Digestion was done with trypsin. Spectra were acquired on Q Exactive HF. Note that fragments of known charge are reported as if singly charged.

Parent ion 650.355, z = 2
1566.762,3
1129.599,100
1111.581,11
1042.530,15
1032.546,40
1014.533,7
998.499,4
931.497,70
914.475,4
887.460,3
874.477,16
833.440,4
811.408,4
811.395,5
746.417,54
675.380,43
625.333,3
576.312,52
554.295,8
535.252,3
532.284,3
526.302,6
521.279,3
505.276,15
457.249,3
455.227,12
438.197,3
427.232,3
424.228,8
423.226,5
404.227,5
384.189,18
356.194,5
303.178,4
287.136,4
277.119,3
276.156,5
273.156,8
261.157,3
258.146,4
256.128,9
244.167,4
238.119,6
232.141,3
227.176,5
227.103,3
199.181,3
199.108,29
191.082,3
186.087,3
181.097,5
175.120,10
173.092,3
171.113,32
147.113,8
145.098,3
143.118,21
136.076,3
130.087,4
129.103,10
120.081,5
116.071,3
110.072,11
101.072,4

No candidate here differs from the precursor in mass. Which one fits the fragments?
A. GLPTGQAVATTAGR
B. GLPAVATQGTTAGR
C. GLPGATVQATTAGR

Choice A, GLPTGQAVATTAGR.

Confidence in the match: 0.99
Ion assignments:
imm(Q)	101.072
a2	143.118
int(AT-CO)	145.098
b2	171.113
int(AT)	173.092
y1	175.120
int(PT-H2O)	181.097
int(GQ)	186.087
int(PT)	199.108
y2	232.141
int(PTG-H2O)	238.119
int(PTG)	256.128
int(TGQ)	287.136
y3	303.178
int(GQAV)	356.194
int(PTGQ)	384.189
y4	404.227
int(PTGQA)	455.227
y10-H2O^2	457.249
y5	505.276
a6	526.302
b6	554.295
y6	576.312
b7	625.333
y7	675.380
y8	746.417
y9	874.477
y10-NH3	914.475
y10	931.497
y11-H2O	1014.533
y11	1032.546
y12-H2O	1111.581
y12	1129.599